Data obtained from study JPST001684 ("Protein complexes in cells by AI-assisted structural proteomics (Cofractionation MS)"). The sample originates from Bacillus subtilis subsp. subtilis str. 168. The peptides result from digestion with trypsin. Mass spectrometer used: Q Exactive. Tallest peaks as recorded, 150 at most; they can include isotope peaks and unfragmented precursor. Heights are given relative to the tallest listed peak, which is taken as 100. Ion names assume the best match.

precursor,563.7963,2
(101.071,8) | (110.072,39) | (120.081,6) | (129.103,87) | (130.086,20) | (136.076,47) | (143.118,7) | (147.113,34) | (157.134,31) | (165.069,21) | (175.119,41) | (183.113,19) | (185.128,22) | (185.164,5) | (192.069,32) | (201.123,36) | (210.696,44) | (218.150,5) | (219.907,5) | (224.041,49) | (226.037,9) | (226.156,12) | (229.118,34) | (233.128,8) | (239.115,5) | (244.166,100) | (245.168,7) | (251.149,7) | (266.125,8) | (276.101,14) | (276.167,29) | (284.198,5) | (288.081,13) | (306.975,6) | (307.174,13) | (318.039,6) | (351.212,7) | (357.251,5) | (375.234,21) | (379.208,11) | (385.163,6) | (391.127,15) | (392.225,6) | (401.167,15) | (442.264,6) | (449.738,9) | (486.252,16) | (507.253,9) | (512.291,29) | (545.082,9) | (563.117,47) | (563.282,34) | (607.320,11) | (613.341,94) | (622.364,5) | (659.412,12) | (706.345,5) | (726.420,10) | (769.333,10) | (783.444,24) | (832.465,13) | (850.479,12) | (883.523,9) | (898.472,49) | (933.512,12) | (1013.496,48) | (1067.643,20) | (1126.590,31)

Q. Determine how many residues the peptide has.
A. Peptide length = 10 residues.

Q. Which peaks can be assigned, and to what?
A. 110.072: immonium H, 175.119: y1, 201.123: a2, 229.118: b2, 276.167: y2, 288.081: DDG internal, 307.174: y5²⁺, 375.234: y3, 392.225: y7²⁺, 401.167: b4, 449.738: y8²⁺, 507.253: y9²⁺, 512.291: y4, 613.341: y5, 726.420: y6, 783.444: y7, 898.472: y8, 1013.496: y9, 1126.590: precursor

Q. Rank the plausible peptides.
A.
- LDDGITHVTR [99%]

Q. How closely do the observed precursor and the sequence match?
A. A theoretical m/z of 563.7962 puts the error at +0.2 ppm.

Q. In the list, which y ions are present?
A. y1, y2, y3, y4, y5, y6, y7, y8 and y9.